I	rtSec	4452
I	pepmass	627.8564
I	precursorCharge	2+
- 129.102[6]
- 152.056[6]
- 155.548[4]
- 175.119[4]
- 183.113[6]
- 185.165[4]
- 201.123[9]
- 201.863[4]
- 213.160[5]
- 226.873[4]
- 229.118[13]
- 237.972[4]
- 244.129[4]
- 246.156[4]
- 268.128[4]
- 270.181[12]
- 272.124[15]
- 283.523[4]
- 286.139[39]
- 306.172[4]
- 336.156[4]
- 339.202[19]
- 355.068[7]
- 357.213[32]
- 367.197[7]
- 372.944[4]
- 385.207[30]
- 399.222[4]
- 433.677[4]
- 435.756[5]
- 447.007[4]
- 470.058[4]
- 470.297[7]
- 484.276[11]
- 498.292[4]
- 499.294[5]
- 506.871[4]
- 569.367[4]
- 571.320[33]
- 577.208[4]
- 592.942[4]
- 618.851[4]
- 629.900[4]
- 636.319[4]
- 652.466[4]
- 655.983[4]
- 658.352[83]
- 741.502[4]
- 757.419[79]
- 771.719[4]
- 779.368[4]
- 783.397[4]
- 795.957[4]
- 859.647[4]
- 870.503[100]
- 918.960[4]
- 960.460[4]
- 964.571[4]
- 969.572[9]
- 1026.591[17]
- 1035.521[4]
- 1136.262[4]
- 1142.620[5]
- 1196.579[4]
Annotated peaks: 175.119 = y1 +R | 246.156 = y2 +A | 571.320 = y5 +PEV | 658.352 = y6 +S | 757.419 = y7 +V | 870.503 = y8 +L | 435.756 = y8^2 | 969.572 = y9 +V | 1026.591 = y10 +G | 229.118 = b2 +LD | 286.139 = b3 +G | 385.207 = b4 +V | 498.292 = b5 +L | 268.128 = b3-H2O | 367.197 = b4-H2O | 201.123 = a2 | 357.213 = a4 | 470.297 = a5 | 618.851 = p-H2O^2 | 185.165 = internal-VL-CO | 213.160 = internal-VL | 270.181 = internal-GVL | 272.124 = internal-DGV
Top candidate: LDGVLVSPEVAR 0.99
Modified residues: none; Calculated mass: 1253.6980 Da; Intensity explained: 73%; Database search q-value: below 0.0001; From protein: FAS1 domain-containing protein (CHLRE_06g278170v5, A0A2K3DP33); Position in protein: 730-741; Precursor neutral mass: 1253.698 Da; Residues whose order the peaks leave open: L1-D2, P8-V10

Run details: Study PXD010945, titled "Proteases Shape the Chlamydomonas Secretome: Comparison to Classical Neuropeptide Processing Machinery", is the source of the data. Source organism: Chlamydomonas reinhardtii. Soluble mating secretome separated by SDS-PAGE, gel slices in-gel digested with trypsin; nanoUPLC C18 reversed-phase, 3-35% acetonitrile gradient, Orbitrap Fusion DDA; Mascot search. Recorded for this sample: material: soluble secretome of mating gametes; extract: SDS-PAGE gel slice, tryptic digest. The digestion used trypsin. The mass spectrometer used for acquisition was Orbitrap Fusion.